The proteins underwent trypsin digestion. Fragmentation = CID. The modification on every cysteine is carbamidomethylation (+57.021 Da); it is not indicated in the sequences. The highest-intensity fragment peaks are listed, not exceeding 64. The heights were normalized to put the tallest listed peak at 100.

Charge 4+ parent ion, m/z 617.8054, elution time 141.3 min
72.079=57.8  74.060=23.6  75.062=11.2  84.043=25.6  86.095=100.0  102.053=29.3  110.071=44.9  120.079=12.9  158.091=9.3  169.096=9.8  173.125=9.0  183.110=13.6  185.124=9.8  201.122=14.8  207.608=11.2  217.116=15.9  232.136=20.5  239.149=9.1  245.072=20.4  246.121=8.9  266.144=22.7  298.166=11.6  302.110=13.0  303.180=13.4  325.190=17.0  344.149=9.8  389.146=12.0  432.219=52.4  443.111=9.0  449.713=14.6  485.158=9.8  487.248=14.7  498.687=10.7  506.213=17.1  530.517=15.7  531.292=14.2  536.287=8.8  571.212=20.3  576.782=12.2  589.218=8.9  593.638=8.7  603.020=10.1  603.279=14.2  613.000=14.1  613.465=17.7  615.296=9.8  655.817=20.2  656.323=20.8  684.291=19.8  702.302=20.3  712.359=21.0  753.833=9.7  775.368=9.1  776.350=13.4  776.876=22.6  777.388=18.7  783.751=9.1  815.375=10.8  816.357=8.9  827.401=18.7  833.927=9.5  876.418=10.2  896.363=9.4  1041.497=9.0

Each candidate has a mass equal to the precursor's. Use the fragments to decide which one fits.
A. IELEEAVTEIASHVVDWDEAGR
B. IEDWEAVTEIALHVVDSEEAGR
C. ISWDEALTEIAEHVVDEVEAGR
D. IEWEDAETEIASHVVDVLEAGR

C = ISWDEALTEIAEHVVDEVEAGR. Matched b and y fragment ions: 3 for A, 3 for B, 14 for C and 3 for D.

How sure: 0.99
Ions assigned:
  232.136 y2
  303.180 y3
  432.219 y4
  531.292 y5
  266.144 y5^2
  487.248 y9^2
  655.817 y12^2
  712.359 y13^2
  776.876 y14^2
  827.401 y15^2
  656.323 y18^3
  1041.497 y19^2
  201.122 b2
  702.302 b6
  815.375 b7
  158.091 y1-NH3
  207.608 y4-H2O^2
  183.110 b2-H2O
  684.291 b6-H2O
  173.125 a2
  302.110 WD internal
  389.146 SWD internal
  72.079 immonium V
  74.060 immonium T
  84.043 immonium E-H2O
  86.095 immonium L/I
  102.053 immonium E
  110.071 immonium H